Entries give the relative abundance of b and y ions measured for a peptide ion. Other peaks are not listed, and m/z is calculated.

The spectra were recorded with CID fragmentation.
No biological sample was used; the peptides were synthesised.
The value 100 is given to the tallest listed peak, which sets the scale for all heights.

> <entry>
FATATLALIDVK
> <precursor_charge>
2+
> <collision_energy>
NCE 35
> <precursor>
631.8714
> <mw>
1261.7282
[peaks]
1) 219.113 | 13 <b2>
2) 246.181 | 23 <y2>
3) 320.160 | 11 <b3>
4) 329.710 | 1 <y6^2>
5) 361.208 | 49 <y3>
6) 386.252 | 1 <y7^2>
7) 391.198 | 7 <b4>
8) 436.776 | 1 <y8^2>
9) 472.295 | 1 <y9^2>
10) 474.292 | 63 <y4>
11) 492.245 | 11 <b5>
12) 522.819 | 13 <y10^2>
13) 558.337 | 1 <y11^2>
14) 587.376 | 71 <y5>
15) 605.329 | 25 <b6>
16) 658.413 | 100 <y6>
17) 676.366 | 15 <b7>
18) 771.497 | 73 <y7>
19) 789.451 | 24 <b8>
20) 872.545 | 73 <y8>
21) 902.535 | 36 <b9>
22) 943.582 | 28 <y9>
23) 1017.562 | 13 <b10>
24) 1044.630 | 62 <y10>
25) 1115.667 | 3 <y11>
26) 1116.630 | 12 <b11>
END

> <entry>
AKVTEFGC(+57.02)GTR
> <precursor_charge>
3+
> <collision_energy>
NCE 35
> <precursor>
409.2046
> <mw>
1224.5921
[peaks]
1) 138.587 | 1 <y2^2>
2) 167.098 | 1 <y3^2>
3) 175.119 | 7 <y1>
4) 200.139 | 18 <b2>
5) 247.113 | 27 <y4^2>
6) 265.153 | 4 <b5^2>
7) 275.624 | 38 <y5^2>
8) 276.167 | 21 <y2>
9) 299.208 | 7 <b3>
10) 333.188 | 100 <y3>
11) 338.687 | 29 <b6^2>
12) 349.158 | 90 <y6^2>
13) 367.198 | 28 <b7^2>
14) 400.255 | 32 <b4>
15) 413.679 | 1 <y7^2>
16) 447.213 | 50 <b8^2>
17) 464.203 | 24 <y8^2>
18) 475.724 | 8 <b9^2>
19) 493.219 | 52 <y4>
20) 513.737 | 62 <y9^2>
21) 526.247 | 4 <b10^2>
22) 529.298 | 45 <b5>
23) 550.240 | 55 <y5>
24) 577.785 | 5 <y10^2>
25) 676.366 | 21 <b6>
26) 697.309 | 9 <y6>
27) 733.388 | 10 <b7>
28) 826.351 | 2 <y7>
29) 893.419 | 1 <b8>
30) 927.399 | 1 <y8>
31) 950.440 | 1 <b9>
END

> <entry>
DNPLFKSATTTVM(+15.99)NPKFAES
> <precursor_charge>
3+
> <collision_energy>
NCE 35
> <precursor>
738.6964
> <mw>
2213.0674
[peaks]
1) 230.077 | 1 <b2>
2) 235.092 | 2 <y2>
3) 291.150 | 1 <y5^2>
4) 306.130 | 1 <y3>
5) 327.130 | 2 <b3>
6) 358.192 | 2 <b6^2>
7) 437.227 | 1 <b8^2>
8) 440.214 | 5 <b4>
9) 453.198 | 3 <y4>
10) 470.216 | 4 <y8^2>
11) 538.275 | 3 <b10^2>
12) 581.293 | 7 <y5>
13) 587.282 | 5 <b5>
14) 588.798 | 6 <b11^2>
15) 620.798 | 10 <y11^2>
16) 638.333 | 9 <b12^2>
17) 671.321 | 10 <y12^2>
18) 678.346 | 17 <y6>
19) 706.840 | 17 <y13^2>
20) 715.377 | 16 <b6>
21) 750.356 | 1 <y14^2>
22) 768.872 | 7 <b14^2>
23) 792.389 | 6 <y7>
24) 802.409 | 3 <b7>
25) 814.403 | 6 <y15^2>
26) 817.398 | 8 <b15^2>
27) 873.446 | 10 <b8>
28) 881.446 | 15 <b16^2>
29) 887.938 | 5 <y16^2>
30) 939.424 | 11 <y8>
31) 944.480 | 5 <y17^2>
32) 954.980 | 24 <b17^2>
33) 974.494 | 6 <b9>
34) 990.498 | 61 <b18^2>
35) 993.006 | 13 <y18^2>
36) 1038.492 | 4 <y9>
37) 1055.020 | 100 <b19^2>
38) 1075.542 | 2 <b10>
39) 1139.540 | 1 <y10>
40) 1176.589 | 2 <b11>
41) 1240.588 | 1 <y11>
42) 1275.658 | 3 <b12>
43) 1341.635 | 1 <y12>
44) 1412.673 | 1 <y13>
45) 1422.693 | 1 <b13>
46) 1536.736 | 1 <b14>
47) 1774.868 | 1 <y16>
END